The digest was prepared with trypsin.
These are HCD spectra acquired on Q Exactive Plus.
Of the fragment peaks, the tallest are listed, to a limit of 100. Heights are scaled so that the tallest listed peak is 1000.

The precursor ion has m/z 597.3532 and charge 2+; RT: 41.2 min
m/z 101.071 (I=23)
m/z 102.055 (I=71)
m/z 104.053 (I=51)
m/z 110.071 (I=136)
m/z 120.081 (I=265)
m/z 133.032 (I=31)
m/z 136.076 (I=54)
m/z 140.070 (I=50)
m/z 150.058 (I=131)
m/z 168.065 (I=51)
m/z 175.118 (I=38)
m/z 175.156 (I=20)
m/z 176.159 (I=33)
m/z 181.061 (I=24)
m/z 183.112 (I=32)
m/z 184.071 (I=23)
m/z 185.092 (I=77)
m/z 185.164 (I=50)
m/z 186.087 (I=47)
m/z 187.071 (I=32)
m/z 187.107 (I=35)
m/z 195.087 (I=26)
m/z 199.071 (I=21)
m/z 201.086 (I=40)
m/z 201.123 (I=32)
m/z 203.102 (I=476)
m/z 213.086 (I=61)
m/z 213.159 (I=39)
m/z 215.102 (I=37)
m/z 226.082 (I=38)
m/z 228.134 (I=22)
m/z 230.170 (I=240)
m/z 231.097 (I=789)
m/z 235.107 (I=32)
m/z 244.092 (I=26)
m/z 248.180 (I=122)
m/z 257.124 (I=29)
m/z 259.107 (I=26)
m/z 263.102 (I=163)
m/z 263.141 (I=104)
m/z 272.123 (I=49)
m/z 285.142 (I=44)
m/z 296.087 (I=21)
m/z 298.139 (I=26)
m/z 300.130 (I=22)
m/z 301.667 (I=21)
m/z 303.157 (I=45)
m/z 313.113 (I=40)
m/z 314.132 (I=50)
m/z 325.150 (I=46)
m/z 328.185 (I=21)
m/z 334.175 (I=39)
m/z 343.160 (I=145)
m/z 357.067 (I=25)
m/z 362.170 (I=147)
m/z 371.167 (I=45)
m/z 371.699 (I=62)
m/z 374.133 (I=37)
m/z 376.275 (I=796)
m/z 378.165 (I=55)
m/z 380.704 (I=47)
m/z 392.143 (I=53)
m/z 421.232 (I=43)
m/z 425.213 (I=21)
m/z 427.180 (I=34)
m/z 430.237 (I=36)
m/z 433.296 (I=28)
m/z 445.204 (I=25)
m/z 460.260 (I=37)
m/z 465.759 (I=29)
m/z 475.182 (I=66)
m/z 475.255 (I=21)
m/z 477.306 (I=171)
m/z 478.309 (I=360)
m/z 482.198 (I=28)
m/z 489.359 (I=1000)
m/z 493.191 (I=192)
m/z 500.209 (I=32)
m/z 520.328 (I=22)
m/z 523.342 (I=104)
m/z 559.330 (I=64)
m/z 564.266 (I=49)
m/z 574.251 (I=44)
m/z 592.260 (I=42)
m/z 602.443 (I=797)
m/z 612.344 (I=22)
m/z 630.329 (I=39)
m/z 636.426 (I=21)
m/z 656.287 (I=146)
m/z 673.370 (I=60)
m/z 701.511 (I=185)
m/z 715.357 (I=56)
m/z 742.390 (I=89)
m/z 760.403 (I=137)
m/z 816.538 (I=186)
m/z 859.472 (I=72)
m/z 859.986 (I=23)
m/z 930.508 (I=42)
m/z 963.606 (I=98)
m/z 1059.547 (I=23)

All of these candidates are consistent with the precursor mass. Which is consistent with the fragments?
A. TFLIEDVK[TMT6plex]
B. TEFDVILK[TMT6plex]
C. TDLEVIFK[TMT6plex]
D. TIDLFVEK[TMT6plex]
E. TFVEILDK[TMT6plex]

Result: B, TEFDVILK[TMT6plex].

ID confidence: almost certain
Peak identities: 376.275 y1 +K[TMT6plex] | 489.359 y2 +L | 602.443 y3 +I | 701.511 y4 +V | 816.538 y5 +D | 963.606 y6 +F | 231.097 b2 +TE | 378.165 b3 +F | 493.191 b4 +D | 592.260 b5 +V | 213.086 b2-H2O | 475.182 b4-H2O | 574.251 b5-H2O | 203.102 a2 | 564.266 a5 | 185.164 internal VI-CO | 187.107 internal DV-CO | 213.159 internal VI | 215.102 internal DV | 235.107 internal FD-CO | 263.102 internal FD | 328.185 internal DVI | 362.170 internal FDV | 374.133 internal EFD-H2O | 392.143 internal EFD | 475.255 internal FDVI | 102.055 immonium E | 120.081 immonium F | 230.170 intact tag